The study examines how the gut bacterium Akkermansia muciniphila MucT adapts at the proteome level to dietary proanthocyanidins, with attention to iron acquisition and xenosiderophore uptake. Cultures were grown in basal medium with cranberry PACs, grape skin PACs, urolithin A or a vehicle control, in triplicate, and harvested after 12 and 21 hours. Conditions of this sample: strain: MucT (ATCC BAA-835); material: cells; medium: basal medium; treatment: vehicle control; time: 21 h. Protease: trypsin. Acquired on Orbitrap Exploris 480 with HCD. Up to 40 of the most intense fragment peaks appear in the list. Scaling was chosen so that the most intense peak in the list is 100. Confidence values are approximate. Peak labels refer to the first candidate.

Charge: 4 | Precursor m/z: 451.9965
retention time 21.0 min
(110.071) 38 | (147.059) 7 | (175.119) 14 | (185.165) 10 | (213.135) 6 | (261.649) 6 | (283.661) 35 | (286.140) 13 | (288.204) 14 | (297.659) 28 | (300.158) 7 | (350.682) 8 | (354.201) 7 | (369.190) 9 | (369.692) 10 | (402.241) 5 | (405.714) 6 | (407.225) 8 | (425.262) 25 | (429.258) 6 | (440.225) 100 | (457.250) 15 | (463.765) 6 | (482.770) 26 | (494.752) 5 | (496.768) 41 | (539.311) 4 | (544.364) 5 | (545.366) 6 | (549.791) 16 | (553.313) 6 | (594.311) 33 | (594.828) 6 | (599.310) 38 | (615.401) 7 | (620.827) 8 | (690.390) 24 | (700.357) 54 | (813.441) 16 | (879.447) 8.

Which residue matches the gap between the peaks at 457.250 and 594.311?
Observed difference: 137.061. Matching residue: histidine (H). Residue mass: 137.059.

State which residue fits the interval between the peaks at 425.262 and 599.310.
Gap 174.048: cysteine (C) with propionamide, residue mass 174.046.

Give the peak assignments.
175.12  y1 +R
288.20  y2 +I
425.26  y3 +H
213.14  y3++
599.31  y4 +C(pam)
300.16  y4++
700.36  y5 +T
350.68  y5++
813.44  y6 +I
407.23  y6++
463.77  y7++ +I
549.79  y9++ +GD
457.25  b4
594.31  b5 +H
297.66  b5++
354.20  b6++ +I
879.45  b8 +GD
440.23  b8++
496.77  b9++ +I
553.31  b10++ +I
369.19  b3-NH3
594.83  b11-H2O++
429.26  a4
286.14  int(IGD)
110.07  immonium H

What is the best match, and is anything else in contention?
TRQAHIGDIITC(pam)HIR - 90%